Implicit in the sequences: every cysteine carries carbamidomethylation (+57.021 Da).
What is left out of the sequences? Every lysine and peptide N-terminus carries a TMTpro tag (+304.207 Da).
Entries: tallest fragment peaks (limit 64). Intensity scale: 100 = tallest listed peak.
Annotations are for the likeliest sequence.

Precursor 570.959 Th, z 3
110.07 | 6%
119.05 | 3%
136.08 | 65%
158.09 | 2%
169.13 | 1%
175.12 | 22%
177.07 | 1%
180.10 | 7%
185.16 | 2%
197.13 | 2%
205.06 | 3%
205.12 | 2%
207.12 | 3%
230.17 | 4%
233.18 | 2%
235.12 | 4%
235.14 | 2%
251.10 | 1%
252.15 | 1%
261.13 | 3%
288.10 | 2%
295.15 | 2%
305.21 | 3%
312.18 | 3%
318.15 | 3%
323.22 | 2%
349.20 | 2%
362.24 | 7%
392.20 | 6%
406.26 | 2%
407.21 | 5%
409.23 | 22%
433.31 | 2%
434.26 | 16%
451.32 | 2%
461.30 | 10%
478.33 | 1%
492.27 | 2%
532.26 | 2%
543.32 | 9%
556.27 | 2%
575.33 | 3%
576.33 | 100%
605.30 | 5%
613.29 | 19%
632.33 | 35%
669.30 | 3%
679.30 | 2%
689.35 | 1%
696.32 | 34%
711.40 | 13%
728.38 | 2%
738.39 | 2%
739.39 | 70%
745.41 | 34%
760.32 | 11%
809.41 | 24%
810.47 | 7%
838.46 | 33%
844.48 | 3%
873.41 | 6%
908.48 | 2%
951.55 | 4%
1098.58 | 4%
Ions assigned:
| m/z | ion |
|---|---|
| 175.12 | y1 |
| 312.18 | y2 |
| 409.23 | y3 |
| 205.12 | y3++ |
| 556.27 | y4 |
| 613.29 | y5 |
| 760.32 | y6 |
| 873.41 | y7 |
| 362.24 | b1 |
| 461.30 | b2 |
| 576.33 | b3 |
| 739.39 | b4 |
| 838.46 | b5 |
| 951.55 | b6 |
| 1098.58 | b7 |
| 158.09 | y1-NH3 |
| 295.15 | y2-NH3 |
| 392.20 | y3-NH3 |
| 492.27 | y4-CH4SO |
| 696.32 | y6-CH4SO |
| 809.41 | y7-CH4SO |
| 908.48 | y8-CH4SO |
| 433.31 | a2 |
| 711.40 | a4 |
| 810.47 | a5 |
| 177.07 | int(M[Oxidation]G-CO) |
| 205.06 | int(M[Oxidation]G) |
| 207.12 | int(PH-CO) |
| 235.12 | int(PH) |
| 261.13 | int(IM[Oxidation]) |
| 318.15 | int(IM[Oxidation]G) |
| 110.07 | Imm-H |
| 136.08 | Imm-Y |
| 305.21 | intact tag |
Hits:
1) GVDYVIM[Oxidation]GM[Oxidation]PHR: 0.99
Modified residues: oxidation on M7 and oxidation on M9 | Formula: C68[13C]7H120N18[15N]2O21S2 | Bonds covered: 11 of 11 | Protein's organism: Python bivittatus | Observed mass: 1709.855 Da

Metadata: organism=Python bivittatus. Recorded for this sample: material: heart ventricle tissue; mixed: pooled feeding timepoints (TMT multiplex). Peptides were generated by digestion with trypsin. Measured on Q Exactive HF-X. The peak lists were processed by MaxQuant, which moves fragments of known charge to their 1+ m/z.